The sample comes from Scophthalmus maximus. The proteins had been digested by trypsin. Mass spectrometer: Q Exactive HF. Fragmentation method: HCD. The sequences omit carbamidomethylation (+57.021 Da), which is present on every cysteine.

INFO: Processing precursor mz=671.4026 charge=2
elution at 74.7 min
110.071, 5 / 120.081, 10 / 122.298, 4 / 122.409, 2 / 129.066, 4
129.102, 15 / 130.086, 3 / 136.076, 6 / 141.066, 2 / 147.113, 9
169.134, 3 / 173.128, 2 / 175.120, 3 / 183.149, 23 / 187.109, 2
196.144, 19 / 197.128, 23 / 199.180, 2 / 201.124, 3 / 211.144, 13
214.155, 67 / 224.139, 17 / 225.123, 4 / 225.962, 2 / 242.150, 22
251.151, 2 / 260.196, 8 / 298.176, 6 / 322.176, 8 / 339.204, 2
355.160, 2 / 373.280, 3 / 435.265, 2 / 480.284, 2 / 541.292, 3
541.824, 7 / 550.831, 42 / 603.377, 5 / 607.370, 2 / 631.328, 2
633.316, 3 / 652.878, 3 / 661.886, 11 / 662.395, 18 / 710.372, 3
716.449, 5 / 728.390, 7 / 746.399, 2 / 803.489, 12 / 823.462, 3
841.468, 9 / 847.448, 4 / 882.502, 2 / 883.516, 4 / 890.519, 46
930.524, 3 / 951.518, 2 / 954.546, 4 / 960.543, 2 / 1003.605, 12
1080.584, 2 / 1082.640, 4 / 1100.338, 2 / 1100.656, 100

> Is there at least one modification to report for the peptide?
No.

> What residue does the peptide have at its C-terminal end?
Lysine (K)

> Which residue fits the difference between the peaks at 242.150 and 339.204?
The residue matching the gap of 97.054 is proline (P), residue mass 97.053.

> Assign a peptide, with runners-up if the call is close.
1. QLPLSSLTEILK	99%

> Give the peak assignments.
| m/z | ion |
|---|---|
| 129.102 | y1-H2O |
| 130.086 | y1-NH3 |
| 147.113 | y1 |
| 173.128 | internal LS-CO |
| 183.149 | internal LP-CO |
| 201.124 | internal LS |
| 211.144 | internal LP |
| 214.155 | a2 |
| 224.139 | b2-H2O |
| 225.123 | b2-NH3 |
| 242.150 | b2 |
| 260.196 | y2 |
| 298.176 | internal PLS |
| 322.176 | b3-NH3 |
| 339.204 | b3 |
| 373.280 | y3 |
| 435.265 | b4-NH3 |
| 541.824 | y10-H2O^2 |
| 550.831 | y10^2 |
| 603.377 | y5 |
| 607.370 | y11^2 |
| 662.395 | p-H2O^2 |
| 716.449 | y6 |
| 803.489 | y7 |
| 823.462 | b8-NH3 |
| 890.519 | y8 |
| 951.518 | b9-H2O |
| 1003.605 | y9 |
| 1082.640 | y10-H2O |
| 1100.656 | y10 |

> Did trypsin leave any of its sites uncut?
Zero.